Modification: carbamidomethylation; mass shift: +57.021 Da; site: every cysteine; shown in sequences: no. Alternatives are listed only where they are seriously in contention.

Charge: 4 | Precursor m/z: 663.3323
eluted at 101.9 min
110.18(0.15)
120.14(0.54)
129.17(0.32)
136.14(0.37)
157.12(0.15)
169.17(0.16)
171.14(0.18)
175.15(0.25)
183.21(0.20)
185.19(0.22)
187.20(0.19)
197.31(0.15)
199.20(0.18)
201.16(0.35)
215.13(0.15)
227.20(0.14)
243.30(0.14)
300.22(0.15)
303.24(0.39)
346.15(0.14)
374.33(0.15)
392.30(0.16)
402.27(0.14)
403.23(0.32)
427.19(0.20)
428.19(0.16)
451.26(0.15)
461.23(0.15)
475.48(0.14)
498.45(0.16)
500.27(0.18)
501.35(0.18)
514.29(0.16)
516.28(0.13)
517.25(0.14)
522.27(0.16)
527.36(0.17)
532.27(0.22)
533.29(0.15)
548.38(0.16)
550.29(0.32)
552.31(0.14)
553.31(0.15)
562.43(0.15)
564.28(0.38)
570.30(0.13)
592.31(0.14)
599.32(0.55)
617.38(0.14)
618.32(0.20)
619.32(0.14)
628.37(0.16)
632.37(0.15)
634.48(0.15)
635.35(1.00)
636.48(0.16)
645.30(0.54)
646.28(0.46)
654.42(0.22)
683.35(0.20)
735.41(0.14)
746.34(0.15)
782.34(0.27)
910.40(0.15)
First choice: QLQAEIVVSLVDSQTEGAM[Oxidation]APYER
P(correct): 0.90
Molecular formula: C113H184N30O41S | Calculated monoisotopic mass: 2649.2956 Da | Backbone bonds with an ion: 8 of 23 | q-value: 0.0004 | Species: Salmonella phage | Observed mass: 2649.300 Da
Matched peaks:
m/z 136.14: Y immonium
m/z 157.12: y1-H2O
m/z 175.15: y1
m/z 427.19: y7 2+
m/z 552.31: b5-H2O
m/z 564.28: y4
m/z 570.30: b5
m/z 618.32: y5-NH3
m/z 635.35: y5
m/z 636.48: y5 M+1
m/z 683.35: b6
m/z 782.34: y6
m/z 910.40: y8

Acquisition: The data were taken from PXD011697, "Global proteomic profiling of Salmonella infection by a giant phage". In terms of species, the sample is from Salmonella phage SPN3US. The sample: material: cells; medium: M9CA medium with glucose. The peptides come from proteins digested with trypsin. Instrument: Orbitrap Fusion Lumos. Fragment masses are of low resolution, good to about 0.5 m/z.